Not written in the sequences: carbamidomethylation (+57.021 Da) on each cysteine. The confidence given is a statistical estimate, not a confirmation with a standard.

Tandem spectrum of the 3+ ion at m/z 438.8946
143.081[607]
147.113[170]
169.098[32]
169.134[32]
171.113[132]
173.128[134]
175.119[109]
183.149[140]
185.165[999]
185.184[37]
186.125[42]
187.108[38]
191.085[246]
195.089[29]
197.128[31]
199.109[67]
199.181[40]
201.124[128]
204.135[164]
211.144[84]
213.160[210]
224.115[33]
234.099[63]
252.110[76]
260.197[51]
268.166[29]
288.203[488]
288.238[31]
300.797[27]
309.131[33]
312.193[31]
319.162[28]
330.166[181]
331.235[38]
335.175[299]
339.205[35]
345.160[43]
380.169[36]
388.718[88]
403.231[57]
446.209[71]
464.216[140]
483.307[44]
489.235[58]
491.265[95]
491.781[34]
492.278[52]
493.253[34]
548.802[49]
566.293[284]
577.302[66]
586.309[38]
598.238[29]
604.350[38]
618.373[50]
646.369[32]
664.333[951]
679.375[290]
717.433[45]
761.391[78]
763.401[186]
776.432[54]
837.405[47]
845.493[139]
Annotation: y_1 +K 147.113, y_2 +L 260.197, y_3 +A 331.235, y_4 +C 491.265, y_5 +I 604.350, y_6 +L 717.433, y_8 +GA 845.493, y_9++ +H 491.781, y_11++ +GG 548.802, b_7 598.238, a_2 191.085
Likeliest peptide: SMGGHGALICALK
Conf.: 0.90
Mods: only the fixed ones
Elemental formula: C55H95N17O16S2
Matched intensity: 12%
Taxon: Rattus norvegicus
Cleavage: one end was not made by the enzyme
Order not fixed by the main ion series: S1-M2, G6-A7

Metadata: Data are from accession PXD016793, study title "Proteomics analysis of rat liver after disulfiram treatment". The origin of the sample is Rattus norvegicus. Sample details: strain: Sprague-Dawley; material: liver; treatment: none (standard diet alone); dose: 0 mg/kg body weight; medium: standard diet; time: 12 weeks. The enzyme used for digestion was trypsin. The measurements used Q Exactive as the mass spectrometer and HCD for fragmentation.